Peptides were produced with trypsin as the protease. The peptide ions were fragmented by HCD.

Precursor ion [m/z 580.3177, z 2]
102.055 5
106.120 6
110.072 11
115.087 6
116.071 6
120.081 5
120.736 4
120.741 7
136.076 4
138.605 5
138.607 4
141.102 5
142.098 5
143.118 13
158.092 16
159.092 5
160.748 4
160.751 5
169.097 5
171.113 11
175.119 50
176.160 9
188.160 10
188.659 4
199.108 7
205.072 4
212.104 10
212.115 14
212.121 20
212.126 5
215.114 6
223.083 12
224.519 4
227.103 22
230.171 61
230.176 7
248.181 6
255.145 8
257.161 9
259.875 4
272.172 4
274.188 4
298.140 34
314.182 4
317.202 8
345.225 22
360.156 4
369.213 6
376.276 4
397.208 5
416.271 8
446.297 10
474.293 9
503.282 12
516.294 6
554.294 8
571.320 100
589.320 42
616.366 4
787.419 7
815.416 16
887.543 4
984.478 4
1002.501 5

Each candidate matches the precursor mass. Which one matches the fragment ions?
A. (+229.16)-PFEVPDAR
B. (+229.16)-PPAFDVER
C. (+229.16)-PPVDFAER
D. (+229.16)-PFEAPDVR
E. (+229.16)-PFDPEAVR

(+229.16)-PFDPEAVR (E). Matched b and y fragment ions: 2 for A, 1 for B, 1 for C, 3 for D and 7 for E.

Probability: 98%
Peak labels: E immonium = 102.055, F immonium = 120.081, y1-NH3 = 158.092, y1 = 175.119, tag ion = 230.171, y2-NH3 = 257.161, y2 = 274.188, PEA internal = 298.140, y3 = 345.225, FDP internal = 360.156, PEAV internal = 397.208, a2 = 446.297, b2 = 474.293, y5-NH3 = 554.294, y5 = 571.320, b3 = 589.320, a5 = 787.419, b5 = 815.416